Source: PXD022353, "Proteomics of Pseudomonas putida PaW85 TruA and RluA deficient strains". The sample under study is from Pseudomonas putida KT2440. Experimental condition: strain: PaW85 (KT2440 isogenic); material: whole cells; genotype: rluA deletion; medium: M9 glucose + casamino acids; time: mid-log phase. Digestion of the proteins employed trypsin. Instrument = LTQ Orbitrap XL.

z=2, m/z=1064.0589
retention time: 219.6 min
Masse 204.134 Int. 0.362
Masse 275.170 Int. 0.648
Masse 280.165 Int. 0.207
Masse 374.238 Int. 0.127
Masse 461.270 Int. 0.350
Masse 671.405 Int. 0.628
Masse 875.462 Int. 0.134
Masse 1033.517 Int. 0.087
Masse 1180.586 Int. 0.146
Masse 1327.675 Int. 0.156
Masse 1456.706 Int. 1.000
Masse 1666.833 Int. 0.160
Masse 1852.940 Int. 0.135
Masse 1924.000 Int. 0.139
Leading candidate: TRDLFLESAFFEPISVAGK
ID confidence: uncertain
Close rivals: TRDIFLESAFFEPISVAGK (uncertain)
Labelled peaks (best match): 204.134 (y2); 275.170 (y3); 374.238 (y4); 461.270 (y5); 671.405 (y7); 875.462 (b7); 1033.517 (b9); 1180.586 (b10); 1327.675 (b11); 1456.706 (b12); 1666.833 (b14); 1852.940 (b16)